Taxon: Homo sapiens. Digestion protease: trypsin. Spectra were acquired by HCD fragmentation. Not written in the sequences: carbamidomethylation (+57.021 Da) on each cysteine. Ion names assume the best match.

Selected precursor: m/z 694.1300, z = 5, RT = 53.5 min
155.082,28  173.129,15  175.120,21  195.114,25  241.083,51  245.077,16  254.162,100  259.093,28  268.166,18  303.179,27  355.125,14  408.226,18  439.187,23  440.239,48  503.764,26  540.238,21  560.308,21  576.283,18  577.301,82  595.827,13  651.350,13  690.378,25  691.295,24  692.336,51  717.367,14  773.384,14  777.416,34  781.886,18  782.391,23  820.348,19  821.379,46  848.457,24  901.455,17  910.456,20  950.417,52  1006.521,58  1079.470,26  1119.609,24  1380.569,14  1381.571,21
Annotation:
ion	m/z
y1 +R	175.120
y2 +Q	303.179
y3 +H	440.239
y5 +LH	690.378
y6 +S	777.416
y7 +A	848.457
y9 +GT	1006.521
y9^2	503.764
y10 +L	1119.609
y10^2	560.308
y11^2 +A	595.827
y13^2 +DQ	717.367
y14^2 +E	781.886
y17^2 +GTV	910.456
b2 +RP	254.162
b6	692.336
b7 +E	821.379
b8 +E	950.417
b9 +E	1079.470
b9^2	540.238
b12 +EGD	1380.569
y12-17^2	651.350
y14-17^2	773.384
y17-18^2	901.455
internal PG	155.082
internal PP	195.114
internal EE-18	241.083
internal ED	245.077
internal EE	259.093
internal PGL	268.166
internal PPED	439.187
y14^2 13C	782.391
b12 13C	1381.571
Likeliest peptide: RPPPEDEEEEGDPGLGTVEDQALGTASLHHQR
How sure: very strong, 99%
Molecular formula: C144H224N44O56; Theoretical neutral mass: 3465.6033 Da; Error: +3.0 ppm; Explained intensity: 84%; Source protein: Potassium voltage-gated channel subfamily A member 5 (KCNA5, P22460); Residues: 90-121; Protein's organism: Homo sapiens; Measured neutral mass: 3465.614 Da; Residues the ladder does not order: R1-P2, P3-D6, E10-D12, P13-L15, G16-V18, D20-Q21, G24-T25, L28-H29